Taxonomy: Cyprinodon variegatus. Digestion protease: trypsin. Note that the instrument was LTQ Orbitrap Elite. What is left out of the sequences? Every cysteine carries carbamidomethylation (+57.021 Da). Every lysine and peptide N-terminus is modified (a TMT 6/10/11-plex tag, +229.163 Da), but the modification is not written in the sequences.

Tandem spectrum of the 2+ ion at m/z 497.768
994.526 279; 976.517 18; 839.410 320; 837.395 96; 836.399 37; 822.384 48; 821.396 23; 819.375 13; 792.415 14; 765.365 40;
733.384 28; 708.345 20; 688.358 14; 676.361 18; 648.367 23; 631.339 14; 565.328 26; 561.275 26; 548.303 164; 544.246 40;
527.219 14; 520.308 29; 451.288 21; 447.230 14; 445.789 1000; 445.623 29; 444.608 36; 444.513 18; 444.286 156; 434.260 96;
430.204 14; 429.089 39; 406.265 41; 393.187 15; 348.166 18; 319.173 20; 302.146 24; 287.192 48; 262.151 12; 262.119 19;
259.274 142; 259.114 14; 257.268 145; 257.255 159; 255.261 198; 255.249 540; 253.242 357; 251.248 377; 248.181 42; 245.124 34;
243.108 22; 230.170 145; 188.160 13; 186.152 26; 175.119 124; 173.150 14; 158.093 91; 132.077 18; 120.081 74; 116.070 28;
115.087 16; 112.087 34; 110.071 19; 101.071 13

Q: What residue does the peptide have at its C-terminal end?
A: Arginine, R.

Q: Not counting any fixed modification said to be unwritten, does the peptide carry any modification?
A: No, nothing to report.

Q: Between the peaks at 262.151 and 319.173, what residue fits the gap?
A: For a gap of 57.022, the match is glycine (G), with residue mass 57.021.

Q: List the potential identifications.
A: GFNQGSR (confidence 99%)

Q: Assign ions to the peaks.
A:
101.071 Imm-Q
112.087 Imm-R-NH3
120.081 Imm-F
158.093 y1-NH3
175.119 y1
230.170 tag ion
245.124 y2-NH3
262.151 y2
287.192 b1
302.146 y3-NH3
319.173 y3
406.265 a2
430.204 y4-NH3
434.260 b2
447.230 y4
520.308 a3
544.246 y5-NH3
548.303 b3
561.275 y5
648.367 a4
676.361 b4
708.345 y6
733.384 b5
994.526 precursor

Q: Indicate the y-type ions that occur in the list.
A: y1, y2, y3, y4, y5 and y6.